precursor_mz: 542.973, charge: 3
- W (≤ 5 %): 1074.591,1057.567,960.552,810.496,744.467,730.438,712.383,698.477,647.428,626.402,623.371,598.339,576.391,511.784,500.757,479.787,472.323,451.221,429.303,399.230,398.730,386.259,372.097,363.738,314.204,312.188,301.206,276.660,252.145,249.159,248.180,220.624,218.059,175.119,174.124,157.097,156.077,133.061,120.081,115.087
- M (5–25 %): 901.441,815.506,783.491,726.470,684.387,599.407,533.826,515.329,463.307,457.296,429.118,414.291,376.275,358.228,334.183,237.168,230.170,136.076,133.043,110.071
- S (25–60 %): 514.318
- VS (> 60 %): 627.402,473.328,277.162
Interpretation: [TMT6plex]-GAVGIVGC[Carbamidomethyl]NN[Ammonia-loss]PK[TMT6plex] (moderate, 75%); alternatively [TMT6plex]-GAVGIVGC[Carbamidomethyl]N[Ammonia-loss]NPK[TMT6plex] (very weak, 10%)
The peaks do not settle the modification site.
From protein: Carbon monoxide dehydrogenase (cooS, A0ABX6NDV2) | Residues: 441-452
Identified fragments (best match): 277.162 = y3-NH3++; 473.328 = y2; 627.402 = b5; 514.318 = b4; 376.275 = y1; 230.170 = tag ion; 726.470 = b6; 599.407 = a5; 133.043 = imm(C(cam)); 237.168 = y2++; 783.491 = b7; 457.296 = b3; 334.183 = y4-NH3++; 358.228 = b2; 901.441 = y6; 429.118 = internal GC[Carbamidomethyl]NN[Ammonia-loss]; 684.387 = y4; 218.059 = internal GC[Carbamidomethyl]; 1057.567 = b9; 451.221 = y6++; 157.097 = internal VG; 429.303 = a3; 698.477 = a6; 372.097 = internal C[Carbamidomethyl]NN[Ammonia-loss]; 500.757 = y7++

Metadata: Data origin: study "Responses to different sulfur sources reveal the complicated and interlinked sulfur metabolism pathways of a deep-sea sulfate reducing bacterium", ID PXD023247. Organism: Oceanidesulfovibrio marinus. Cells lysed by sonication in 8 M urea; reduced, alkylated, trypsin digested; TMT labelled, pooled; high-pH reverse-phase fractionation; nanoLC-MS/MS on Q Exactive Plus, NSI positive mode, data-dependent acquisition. Experimental condition: run type: fraction series; strain: CS1; material: cells. Peptides were generated by digestion with trypsin. For these measurements the instrument was Q Exactive Plus and fragmentation was done by HCD.